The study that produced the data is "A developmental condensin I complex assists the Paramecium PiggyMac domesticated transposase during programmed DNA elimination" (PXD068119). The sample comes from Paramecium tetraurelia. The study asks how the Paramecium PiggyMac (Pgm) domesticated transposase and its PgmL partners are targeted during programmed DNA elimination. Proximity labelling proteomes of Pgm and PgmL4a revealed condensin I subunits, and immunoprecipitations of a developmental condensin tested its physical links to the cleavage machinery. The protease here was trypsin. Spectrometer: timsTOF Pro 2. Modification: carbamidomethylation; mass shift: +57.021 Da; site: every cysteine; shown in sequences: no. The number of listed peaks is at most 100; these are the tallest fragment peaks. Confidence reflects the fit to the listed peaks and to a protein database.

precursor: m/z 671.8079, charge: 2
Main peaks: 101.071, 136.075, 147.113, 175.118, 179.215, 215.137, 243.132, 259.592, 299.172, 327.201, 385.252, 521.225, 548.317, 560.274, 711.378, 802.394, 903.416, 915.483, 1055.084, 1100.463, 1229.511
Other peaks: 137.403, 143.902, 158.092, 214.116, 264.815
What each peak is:
- y1 +R, 175.12
- y3 +PI, 385.25
- y4 +Y, 548.32
- y5 +Y, 711.38
- y8 +DCN, 1100.46
- y9 +E, 1229.51
- b2 +IE, 243.13
- y1-NH3, 158.09
- a2, 215.14
- immonium Y, 136.08
Proposed peptides:
- IEDCNYYPIR: very high, 99%
Modified residues: only the fixed ones; Monoisotopic mass: 1341.6023 Da; Matched intensity: 43%; Backbone bonds with an ion: 6 of 9; Measured neutral mass: 1341.601 Da